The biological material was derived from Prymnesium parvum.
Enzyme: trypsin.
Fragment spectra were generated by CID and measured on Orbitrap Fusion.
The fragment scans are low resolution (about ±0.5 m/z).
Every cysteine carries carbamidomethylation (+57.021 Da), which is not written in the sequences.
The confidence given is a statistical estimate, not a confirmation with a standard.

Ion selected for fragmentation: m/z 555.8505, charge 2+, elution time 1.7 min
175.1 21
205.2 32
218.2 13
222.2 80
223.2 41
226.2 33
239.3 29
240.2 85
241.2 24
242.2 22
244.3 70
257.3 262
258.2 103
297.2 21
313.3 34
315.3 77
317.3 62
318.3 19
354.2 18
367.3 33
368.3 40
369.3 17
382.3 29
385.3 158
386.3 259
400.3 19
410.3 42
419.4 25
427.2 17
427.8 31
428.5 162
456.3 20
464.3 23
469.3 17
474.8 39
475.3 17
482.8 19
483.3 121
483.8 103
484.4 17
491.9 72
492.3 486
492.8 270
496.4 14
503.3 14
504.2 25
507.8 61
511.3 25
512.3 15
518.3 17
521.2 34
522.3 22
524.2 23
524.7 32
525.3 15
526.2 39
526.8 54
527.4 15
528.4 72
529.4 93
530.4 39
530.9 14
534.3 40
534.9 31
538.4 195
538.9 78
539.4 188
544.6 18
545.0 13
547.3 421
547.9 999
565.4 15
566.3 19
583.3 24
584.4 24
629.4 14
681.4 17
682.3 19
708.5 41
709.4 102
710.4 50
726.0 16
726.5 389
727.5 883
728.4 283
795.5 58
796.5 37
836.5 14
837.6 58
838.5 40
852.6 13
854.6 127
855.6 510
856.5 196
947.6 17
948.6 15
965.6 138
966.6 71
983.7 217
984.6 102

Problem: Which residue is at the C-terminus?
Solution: Lysine, K.

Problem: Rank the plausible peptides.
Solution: KKKPTPNGLK (confidence 0.99)

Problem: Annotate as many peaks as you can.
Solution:
b2-H2O	239.3
b2-NH3	240.2
b2	257.3
y3	317.3
b3-H2O	367.3
b3-NH3	368.3
b3	385.3
b4-H2O	464.3
y5-NH3	511.3
y5	528.4
precursor-H2O²⁺	547.3
b5	583.3
y7-H2O	708.5
y7-NH3	709.4
y7-NH3 M+1	710.4
y7	726.5
y8-NH3	837.6
y8-NH3 M+1	838.5
y8	854.6
y9-NH3	965.6
y9-NH3 M+1	966.6

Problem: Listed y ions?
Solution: y3, y5, y7 and y8.

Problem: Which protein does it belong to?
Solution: Uncharacterized protein (AB1Y20_013620, A0AB34IJ36), residues 54 to 63.

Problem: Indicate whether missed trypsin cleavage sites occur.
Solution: 2, C-terminal to K1 and K2.

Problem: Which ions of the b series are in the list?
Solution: b2, b3 and b5.